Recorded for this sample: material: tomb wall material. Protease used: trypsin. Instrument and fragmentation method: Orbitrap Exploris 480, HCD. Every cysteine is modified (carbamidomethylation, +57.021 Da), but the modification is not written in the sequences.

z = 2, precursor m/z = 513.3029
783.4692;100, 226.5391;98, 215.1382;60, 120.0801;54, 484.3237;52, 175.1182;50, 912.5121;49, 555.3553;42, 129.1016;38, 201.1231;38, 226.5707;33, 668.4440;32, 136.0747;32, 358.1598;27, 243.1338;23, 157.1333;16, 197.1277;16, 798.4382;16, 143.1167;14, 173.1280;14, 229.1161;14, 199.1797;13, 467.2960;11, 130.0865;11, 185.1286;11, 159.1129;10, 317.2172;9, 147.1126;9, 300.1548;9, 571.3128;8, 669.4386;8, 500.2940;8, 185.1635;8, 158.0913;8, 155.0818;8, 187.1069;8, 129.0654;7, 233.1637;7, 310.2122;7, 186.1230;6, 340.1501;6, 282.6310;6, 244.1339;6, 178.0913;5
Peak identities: 783.4692 (y7), 215.1382 (a2), 484.3237 (y4), 175.1182 (y1), 912.5121 (y8), 555.3553 (y5), 201.1231 (internal DI-CO), 668.4440 (y6), 358.1598 (b3), 243.1338 (b2), 157.1333 (internal IA-CO), 229.1161 (internal DI), 467.2960 (y4-NH3), 185.1286 (internal IA), 300.1548 (internal DIA), 158.0913 (y1-NH3), 310.2122 (internal PIV), 340.1501 (b3-H2O)
Peptide call: IEDIAPIVR
Match confidence: 99%
Molecular formula: C46H80N12O14
Precursor mass error: -0.4 ppm
Matched intensity: 55%
Bonds covered: 6 of 8
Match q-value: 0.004
Observed mass: 1024.591 Da